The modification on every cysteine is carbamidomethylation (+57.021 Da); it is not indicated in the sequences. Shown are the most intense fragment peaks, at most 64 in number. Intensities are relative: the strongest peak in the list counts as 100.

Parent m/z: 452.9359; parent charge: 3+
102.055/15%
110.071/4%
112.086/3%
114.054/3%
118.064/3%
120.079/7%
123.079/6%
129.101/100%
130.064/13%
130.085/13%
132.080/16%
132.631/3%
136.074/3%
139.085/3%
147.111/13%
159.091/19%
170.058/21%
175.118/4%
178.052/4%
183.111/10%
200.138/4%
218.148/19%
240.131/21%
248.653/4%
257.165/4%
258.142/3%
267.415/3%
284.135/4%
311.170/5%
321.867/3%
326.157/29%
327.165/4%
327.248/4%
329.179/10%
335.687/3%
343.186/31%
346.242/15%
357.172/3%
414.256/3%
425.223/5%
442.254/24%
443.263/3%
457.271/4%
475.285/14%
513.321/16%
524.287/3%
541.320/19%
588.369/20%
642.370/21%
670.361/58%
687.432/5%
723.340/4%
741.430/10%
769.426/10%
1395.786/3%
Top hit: WRVVEVLEKAK
Probability correct: 0.99
Lower-ranked matches: none close
Modified residues: none
Calculated mass: 1355.7925 Da
Mass error: -4.9 ppm
Share of listed intensity explained: 79%
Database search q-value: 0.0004
Protein: Small ribosomal subunit protein uS17 (rpsQ, Q9L0D1)
Residues: 85-95
Species: Streptomyces coelicolor
Residues the ladder does not order: W1-R2
Explained peaks: y1-H2O 129.101, b5 670.361, b2 343.186, b2-NH3 326.157, b3 442.254, a5 642.370, internal EK-H2O 240.131, y5 588.369, b4 541.320, y2 218.148, immonium W 159.091, a4 513.321, immonium E 102.055, y3 346.242, y4 475.285, y1-NH3 130.085, y1 147.111, a6 741.430, internal EKA 329.179, b6 769.426, b3-NH3 425.223, y6 687.432, internal EKA-H2O 311.170, y2-H2O 200.138, y4-H2O 457.271, immonium R-NH3 112.086, a3 414.256, b4-NH3 524.287, b5++ 335.687, internal EK 258.142

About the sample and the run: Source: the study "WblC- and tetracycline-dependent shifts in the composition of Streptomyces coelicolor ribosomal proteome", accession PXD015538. The sample was sourced from Streptomyces coelicolor A3(2). The sample: strain: A3(2); material: 70S ribosome fraction; genotype: wblC deletion mutant; treatment: tetracycline; dose: 0.25 µg/ml; time: 2 h. For digestion, trypsin was used. MS instrument: Q Exactive | fragmentation: HCD.